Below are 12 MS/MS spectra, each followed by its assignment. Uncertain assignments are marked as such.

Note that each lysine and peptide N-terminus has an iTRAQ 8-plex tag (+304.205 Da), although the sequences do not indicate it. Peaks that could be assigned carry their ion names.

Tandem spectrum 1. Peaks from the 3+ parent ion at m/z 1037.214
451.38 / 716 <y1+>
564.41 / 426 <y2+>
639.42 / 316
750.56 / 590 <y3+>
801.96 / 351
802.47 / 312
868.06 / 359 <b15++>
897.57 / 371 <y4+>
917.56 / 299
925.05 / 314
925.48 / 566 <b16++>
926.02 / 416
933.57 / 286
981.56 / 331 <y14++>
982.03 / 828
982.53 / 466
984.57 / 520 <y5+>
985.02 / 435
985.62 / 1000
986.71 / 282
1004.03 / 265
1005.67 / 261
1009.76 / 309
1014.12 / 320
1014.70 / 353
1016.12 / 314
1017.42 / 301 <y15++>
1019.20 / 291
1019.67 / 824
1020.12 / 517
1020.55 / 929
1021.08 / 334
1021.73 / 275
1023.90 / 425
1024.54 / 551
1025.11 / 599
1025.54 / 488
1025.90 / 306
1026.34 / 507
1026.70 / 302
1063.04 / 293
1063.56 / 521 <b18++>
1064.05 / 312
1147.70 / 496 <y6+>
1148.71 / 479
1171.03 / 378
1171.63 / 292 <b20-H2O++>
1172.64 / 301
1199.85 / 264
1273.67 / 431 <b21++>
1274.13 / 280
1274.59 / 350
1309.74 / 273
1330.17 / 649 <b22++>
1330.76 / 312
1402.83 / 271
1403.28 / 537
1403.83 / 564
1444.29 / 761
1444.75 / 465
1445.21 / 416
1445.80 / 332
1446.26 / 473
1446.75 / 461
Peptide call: ATGATQQDAN(+0.98)ASSLLDIYSFWLK
Estimated confidence: 0.60
Other contenders: ATGATQ(+0.98)QDANASSLLDIYSFWLK, probability 0.10; ATGATQQ(+0.98)DANASSLLDIYSFWLK, probability 0.10

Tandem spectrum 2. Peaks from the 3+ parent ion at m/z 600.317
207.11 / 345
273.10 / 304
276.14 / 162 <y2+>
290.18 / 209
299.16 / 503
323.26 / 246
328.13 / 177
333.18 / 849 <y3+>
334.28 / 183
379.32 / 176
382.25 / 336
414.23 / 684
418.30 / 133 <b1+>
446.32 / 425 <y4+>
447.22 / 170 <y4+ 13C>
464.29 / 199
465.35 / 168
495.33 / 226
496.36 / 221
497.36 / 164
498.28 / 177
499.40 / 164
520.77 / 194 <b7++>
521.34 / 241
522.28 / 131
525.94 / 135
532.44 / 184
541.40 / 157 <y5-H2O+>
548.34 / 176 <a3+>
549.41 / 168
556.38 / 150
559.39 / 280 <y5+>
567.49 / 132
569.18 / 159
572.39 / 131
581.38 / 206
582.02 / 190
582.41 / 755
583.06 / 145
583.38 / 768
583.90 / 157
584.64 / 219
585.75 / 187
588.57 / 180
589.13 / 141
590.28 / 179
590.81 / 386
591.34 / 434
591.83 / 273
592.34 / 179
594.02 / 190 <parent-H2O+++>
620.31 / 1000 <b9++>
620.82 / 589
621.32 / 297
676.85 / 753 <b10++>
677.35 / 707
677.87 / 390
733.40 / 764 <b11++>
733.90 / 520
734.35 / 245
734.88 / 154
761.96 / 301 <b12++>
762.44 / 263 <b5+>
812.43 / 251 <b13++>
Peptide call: ISADAMM(+15.99)QALLGTR as its M+1 isotope
Estimated confidence: 0.80
Other contenders: ISADAM(+15.99)MQALLGTR as its M+1 isotope, probability 0.10

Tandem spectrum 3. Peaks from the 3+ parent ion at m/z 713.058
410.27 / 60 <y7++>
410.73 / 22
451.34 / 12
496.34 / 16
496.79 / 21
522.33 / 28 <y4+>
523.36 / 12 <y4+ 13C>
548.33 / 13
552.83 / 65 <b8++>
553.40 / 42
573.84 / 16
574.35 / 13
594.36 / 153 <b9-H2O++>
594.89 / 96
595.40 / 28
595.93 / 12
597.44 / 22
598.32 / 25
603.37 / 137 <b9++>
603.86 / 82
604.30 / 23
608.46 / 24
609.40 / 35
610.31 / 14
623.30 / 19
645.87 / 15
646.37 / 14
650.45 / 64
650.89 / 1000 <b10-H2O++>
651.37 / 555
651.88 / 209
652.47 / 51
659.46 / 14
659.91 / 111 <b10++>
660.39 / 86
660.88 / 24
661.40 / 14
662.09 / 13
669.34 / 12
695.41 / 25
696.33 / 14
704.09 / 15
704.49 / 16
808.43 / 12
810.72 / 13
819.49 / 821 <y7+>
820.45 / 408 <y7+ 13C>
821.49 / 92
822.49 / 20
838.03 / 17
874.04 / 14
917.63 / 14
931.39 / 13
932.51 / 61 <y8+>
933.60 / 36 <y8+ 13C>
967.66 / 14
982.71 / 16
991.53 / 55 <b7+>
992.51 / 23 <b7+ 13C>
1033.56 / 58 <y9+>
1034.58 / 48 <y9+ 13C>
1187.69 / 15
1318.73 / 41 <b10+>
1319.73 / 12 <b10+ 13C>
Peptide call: AVTQSAEITIPVTFEAR
Estimated confidence: 0.90
PTMs: only the fixed ones
Elemental formula: C88[13C]7H157N24[15N]O30
Matched intensity: 62%
Cleavages seen: 5 of 16
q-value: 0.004

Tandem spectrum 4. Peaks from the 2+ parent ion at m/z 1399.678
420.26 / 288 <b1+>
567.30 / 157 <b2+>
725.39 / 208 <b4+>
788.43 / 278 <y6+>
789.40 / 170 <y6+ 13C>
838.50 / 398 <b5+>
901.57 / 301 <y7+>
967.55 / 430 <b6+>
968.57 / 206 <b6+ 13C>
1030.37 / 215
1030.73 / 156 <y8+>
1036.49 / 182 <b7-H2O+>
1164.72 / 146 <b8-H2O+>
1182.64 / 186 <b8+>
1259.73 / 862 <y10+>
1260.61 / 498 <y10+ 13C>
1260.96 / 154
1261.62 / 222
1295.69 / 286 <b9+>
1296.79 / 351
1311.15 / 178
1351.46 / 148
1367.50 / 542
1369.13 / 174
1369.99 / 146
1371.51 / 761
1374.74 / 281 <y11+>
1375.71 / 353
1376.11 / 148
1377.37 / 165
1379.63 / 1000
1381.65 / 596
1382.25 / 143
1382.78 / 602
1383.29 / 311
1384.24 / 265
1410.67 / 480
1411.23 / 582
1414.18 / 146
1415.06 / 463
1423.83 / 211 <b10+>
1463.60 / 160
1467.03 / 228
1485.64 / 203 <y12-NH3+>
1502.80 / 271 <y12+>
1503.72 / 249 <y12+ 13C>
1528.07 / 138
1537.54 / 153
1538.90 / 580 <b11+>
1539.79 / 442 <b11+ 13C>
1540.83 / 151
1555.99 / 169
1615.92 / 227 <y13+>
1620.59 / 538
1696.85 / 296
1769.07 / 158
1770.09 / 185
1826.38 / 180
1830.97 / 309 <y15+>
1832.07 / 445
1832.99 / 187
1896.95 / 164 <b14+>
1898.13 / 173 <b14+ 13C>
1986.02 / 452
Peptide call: DFSALESQLQDTQELLQEENR as its M+1 isotope
Estimated confidence: 0.75
Other contenders: DFSALESQLQDTQ(+0.98)ELLQEENR, probability 0.10

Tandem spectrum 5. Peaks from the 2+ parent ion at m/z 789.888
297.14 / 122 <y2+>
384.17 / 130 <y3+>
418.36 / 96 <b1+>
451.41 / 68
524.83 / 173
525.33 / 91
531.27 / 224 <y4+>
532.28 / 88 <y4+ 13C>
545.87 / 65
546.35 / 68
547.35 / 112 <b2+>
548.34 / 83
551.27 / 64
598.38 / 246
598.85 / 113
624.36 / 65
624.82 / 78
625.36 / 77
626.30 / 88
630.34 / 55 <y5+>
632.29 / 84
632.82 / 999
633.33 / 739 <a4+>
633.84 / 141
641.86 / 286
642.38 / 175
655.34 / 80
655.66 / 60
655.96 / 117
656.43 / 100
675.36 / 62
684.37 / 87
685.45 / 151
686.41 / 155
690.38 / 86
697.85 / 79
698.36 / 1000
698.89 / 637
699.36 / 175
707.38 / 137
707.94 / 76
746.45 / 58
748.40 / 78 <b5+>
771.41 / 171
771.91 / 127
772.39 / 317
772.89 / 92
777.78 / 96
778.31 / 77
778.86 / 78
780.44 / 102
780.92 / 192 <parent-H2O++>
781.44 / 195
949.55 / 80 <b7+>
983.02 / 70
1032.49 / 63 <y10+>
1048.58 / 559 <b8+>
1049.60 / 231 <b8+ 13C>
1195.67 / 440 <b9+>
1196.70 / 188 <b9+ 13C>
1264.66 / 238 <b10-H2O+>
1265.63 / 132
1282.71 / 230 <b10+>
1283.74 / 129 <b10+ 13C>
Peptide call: LEGGSSNVFSMF
Estimated confidence: 0.99
PTMs: only the fixed ones
Elemental formula: C63[13C]7H107N16[15N]O22S
Matched intensity: 35%
Cleavages seen: 7 of 11
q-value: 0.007

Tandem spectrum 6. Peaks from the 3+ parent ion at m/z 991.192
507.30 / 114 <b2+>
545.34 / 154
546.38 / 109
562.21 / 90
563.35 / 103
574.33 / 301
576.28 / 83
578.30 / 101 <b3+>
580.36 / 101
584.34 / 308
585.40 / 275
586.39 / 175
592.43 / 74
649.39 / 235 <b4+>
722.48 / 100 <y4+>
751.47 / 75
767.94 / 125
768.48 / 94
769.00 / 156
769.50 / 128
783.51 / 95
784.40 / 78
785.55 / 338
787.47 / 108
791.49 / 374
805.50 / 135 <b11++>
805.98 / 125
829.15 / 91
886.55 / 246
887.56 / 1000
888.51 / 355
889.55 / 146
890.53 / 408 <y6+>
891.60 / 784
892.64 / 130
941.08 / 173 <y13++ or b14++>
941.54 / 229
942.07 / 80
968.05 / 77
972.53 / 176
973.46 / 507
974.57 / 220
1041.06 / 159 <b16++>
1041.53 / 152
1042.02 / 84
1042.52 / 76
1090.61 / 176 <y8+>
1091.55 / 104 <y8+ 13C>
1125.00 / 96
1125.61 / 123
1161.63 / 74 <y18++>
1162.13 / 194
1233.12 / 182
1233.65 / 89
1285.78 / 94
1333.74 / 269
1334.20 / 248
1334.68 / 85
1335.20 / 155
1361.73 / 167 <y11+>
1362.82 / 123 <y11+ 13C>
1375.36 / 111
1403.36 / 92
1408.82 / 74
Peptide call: SDAAPAASDSKPSSAEPAPSSK as its M+1 isotope
Estimated confidence: 0.90
PTMs: only the fixed ones
Elemental formula: C105[13C]21H208N33[15N]3O45
Matched intensity: 18%
Cleavages seen: 7 of 21
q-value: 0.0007

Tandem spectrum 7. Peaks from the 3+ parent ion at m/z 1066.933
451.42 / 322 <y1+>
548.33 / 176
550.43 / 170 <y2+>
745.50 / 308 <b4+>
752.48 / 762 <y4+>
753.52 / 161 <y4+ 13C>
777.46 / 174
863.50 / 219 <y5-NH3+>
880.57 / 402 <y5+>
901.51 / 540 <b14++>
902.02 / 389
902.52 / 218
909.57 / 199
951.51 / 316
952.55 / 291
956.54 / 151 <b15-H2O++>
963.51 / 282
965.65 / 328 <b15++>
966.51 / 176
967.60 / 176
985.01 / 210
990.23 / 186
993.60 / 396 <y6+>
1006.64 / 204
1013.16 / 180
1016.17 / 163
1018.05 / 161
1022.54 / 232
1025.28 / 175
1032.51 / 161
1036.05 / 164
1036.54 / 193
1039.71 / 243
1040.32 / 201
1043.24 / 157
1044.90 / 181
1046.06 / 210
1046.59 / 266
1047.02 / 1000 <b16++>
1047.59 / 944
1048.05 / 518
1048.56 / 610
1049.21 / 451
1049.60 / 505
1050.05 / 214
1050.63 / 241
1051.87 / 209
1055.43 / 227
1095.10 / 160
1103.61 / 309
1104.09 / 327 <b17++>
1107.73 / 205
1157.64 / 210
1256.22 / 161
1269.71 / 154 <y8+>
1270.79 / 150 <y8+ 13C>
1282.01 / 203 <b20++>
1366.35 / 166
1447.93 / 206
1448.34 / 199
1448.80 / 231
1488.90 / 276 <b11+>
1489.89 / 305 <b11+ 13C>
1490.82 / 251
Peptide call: IITITGTQDQIQNAQYLLQN(+0.98)SVK
Estimated confidence: 0.85
PTMs: deamidation on N20
Elemental formula: C127[13C]14H236N36[15N]2O45
Matched intensity: 35%
Cleavages seen: 11 of 22
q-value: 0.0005

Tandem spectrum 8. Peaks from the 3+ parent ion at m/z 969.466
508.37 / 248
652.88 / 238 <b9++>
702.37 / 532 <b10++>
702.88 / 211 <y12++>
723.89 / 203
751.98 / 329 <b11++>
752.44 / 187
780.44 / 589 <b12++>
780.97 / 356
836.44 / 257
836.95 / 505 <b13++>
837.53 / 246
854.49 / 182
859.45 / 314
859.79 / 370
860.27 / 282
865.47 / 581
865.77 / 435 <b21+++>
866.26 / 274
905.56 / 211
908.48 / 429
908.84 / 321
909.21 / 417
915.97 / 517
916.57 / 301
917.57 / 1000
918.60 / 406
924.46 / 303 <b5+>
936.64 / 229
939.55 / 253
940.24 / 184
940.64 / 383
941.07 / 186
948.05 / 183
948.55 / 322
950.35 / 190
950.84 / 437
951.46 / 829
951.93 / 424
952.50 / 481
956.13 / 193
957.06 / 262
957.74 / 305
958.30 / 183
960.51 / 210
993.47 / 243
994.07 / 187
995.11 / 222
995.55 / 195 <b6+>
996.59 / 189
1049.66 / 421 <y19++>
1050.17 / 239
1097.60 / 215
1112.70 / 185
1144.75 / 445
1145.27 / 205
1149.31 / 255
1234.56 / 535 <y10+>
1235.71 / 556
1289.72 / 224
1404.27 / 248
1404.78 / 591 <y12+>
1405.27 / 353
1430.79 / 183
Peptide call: VEM(+15.99)EDAHTAVVGIPHGLEDWSFF
Estimated confidence: 0.90
PTMs: oxidation on M3
Elemental formula: C125[13C]7H192N31[15N]O40S
Matched intensity: 23%
Cleavages seen: 9 of 22

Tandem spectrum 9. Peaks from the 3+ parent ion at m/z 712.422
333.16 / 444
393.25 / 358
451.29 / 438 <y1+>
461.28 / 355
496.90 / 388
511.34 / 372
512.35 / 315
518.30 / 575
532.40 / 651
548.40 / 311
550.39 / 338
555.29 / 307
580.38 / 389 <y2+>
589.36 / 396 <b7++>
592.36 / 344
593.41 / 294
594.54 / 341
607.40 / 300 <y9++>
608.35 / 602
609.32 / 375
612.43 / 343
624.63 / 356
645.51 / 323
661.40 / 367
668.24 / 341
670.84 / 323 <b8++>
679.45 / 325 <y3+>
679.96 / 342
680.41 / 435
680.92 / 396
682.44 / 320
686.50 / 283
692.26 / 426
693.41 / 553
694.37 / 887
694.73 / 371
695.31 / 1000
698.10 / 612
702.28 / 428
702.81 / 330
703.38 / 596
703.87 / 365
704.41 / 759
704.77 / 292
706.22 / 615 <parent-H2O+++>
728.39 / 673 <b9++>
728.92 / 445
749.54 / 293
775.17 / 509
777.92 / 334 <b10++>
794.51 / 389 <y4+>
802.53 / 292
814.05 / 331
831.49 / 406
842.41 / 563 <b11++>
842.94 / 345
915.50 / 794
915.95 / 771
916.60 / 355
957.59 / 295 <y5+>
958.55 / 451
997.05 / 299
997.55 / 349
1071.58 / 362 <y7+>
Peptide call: KALAAGGYDVEK as its M+1 isotope
Estimated confidence: 0.99
PTMs: only the fixed ones
Elemental formula: C75[13C]21H160N23[15N]3O27
Matched intensity: 20%
Cleavages seen: 7 of 11
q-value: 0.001

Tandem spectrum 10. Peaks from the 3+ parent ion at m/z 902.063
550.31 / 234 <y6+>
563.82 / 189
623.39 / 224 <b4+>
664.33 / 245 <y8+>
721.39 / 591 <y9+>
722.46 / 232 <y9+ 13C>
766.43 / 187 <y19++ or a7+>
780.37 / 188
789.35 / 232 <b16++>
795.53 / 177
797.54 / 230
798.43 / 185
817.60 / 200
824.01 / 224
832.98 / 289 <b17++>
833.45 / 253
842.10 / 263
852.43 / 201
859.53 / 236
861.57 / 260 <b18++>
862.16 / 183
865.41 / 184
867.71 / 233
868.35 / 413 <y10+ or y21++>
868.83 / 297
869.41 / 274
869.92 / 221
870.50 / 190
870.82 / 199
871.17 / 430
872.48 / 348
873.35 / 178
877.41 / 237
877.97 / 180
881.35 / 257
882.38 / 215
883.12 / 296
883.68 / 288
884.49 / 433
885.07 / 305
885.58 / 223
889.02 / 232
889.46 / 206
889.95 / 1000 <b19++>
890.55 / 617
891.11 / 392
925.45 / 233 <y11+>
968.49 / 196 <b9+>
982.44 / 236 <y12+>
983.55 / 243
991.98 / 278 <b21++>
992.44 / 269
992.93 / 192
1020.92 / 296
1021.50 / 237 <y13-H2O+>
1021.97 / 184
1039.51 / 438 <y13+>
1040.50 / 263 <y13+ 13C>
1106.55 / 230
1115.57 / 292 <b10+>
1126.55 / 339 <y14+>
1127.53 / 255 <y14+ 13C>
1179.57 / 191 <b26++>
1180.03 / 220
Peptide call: GGGFGGGSSFGGGSGFSGGGFGGGGFGGGR as its M+1 isotope
Estimated confidence: 0.30

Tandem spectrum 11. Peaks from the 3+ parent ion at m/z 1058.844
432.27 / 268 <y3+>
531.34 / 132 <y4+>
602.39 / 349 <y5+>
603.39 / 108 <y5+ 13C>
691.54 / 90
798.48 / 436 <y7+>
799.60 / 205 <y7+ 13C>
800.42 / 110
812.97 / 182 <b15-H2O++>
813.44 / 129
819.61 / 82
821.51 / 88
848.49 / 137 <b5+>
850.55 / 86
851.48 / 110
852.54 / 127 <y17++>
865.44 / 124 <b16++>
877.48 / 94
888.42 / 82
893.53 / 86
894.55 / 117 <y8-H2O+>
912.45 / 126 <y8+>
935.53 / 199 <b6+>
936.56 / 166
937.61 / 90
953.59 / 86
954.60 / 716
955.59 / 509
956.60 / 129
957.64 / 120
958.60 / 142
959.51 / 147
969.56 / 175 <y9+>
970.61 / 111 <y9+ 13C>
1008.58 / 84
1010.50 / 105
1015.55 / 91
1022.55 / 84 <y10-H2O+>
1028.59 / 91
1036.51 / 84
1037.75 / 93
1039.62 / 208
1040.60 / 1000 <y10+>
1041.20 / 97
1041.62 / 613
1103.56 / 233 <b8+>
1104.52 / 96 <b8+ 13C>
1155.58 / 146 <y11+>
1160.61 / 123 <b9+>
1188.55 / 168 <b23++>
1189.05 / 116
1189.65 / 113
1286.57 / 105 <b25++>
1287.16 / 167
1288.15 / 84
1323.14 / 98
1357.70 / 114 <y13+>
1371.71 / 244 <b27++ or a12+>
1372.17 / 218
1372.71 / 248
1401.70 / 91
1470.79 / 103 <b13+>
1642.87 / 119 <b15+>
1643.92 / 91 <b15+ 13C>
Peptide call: VEGEESPAGPAAATASSN(+0.98)SDAGNPVAVQER as its M+1 isotope
Estimated confidence: 0.90
PTMs: deamidation on N18
Elemental formula: C123[13C]7H209N38[15N]O53
Matched intensity: 49%
Cleavages seen: 16 of 29

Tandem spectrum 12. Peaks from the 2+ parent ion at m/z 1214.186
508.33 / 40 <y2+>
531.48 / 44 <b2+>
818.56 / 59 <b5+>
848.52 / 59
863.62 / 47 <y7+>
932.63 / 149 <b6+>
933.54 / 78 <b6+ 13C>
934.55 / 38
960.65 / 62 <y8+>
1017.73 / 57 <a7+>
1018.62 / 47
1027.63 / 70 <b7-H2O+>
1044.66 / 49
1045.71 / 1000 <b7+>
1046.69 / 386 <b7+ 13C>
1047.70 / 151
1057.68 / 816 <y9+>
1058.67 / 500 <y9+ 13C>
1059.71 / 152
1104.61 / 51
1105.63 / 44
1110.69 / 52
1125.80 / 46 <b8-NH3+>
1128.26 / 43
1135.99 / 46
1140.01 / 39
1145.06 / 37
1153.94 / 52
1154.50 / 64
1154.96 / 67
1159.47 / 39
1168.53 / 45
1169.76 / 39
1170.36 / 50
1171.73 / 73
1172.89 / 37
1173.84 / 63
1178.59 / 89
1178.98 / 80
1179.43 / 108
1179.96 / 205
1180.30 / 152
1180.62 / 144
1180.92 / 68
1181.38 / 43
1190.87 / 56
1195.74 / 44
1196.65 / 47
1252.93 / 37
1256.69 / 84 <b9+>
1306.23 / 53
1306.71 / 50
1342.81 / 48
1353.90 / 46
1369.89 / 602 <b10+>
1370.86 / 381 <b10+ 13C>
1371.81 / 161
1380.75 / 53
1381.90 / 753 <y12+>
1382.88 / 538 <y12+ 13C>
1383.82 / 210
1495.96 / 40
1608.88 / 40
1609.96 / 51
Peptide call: ILSAENIPNLPPGGGLAGK as its M+1 isotope
Estimated confidence: 0.25
Other contenders: ILSAENIPN(+0.98)LPPGGGLAGK, probability 0.15

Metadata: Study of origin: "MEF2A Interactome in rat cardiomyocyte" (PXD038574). The origin of the sample is Rattus norvegicus. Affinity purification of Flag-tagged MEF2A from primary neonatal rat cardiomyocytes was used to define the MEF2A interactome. Sample details: strain: Sprague Dawley; material: primary neonatal cardiomyocytes; treatment: anti-Flag immunoprecipitation; medium: DMEM/F12 with 10% fetal bovine serum; mixed conditions: 3 Flag-MEF2A transfected and 3 non-transfected control IPs. The digesting enzyme was trypsin. Fragmentation: CID; instrument: Orbitrap Fusion. Fragment m/z values are accurate only to about 0.5.